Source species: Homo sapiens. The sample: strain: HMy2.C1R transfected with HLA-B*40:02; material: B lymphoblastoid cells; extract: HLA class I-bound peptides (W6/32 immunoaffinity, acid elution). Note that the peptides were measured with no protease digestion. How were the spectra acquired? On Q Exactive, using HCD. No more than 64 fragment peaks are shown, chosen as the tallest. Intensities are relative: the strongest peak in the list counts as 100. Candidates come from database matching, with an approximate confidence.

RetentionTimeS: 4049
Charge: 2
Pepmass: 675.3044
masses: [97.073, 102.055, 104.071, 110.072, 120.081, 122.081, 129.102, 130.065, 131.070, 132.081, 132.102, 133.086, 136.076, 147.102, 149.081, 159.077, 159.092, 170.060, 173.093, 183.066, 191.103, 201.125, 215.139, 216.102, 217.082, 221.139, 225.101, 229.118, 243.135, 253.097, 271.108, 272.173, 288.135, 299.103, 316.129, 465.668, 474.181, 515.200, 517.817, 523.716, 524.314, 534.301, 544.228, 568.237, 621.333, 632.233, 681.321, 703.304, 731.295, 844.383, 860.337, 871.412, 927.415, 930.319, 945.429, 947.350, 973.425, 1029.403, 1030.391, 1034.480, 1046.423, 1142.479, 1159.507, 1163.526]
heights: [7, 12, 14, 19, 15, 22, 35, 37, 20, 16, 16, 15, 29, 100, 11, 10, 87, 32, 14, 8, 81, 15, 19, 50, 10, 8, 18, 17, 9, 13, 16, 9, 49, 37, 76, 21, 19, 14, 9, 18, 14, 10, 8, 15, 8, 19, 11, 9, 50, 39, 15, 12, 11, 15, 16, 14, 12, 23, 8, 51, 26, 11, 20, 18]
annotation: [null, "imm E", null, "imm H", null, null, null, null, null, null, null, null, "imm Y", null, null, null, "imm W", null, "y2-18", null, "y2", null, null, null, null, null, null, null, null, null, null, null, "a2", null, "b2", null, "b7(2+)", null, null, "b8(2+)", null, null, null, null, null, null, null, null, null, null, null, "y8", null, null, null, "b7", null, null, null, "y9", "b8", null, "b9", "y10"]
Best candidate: WEYDESHVITA
Estimated probability: 0.99
Modifications: none | Elemental formula: C61H84N14O21 | Calculated mass: 1348.5935 Da | Precursor error: +0.5 ppm | Share of listed intensity explained: 37% | Cleavages seen: 6 of 10 | Source protein: Serine/threonine/tyrosine-interacting-like protein 1 (STYXL1, Q9Y6J8) | Taxon: Homo sapiens | Measured neutral mass: 1348.594 Da | Residues the ladder does not order: D4-H7, T10-A11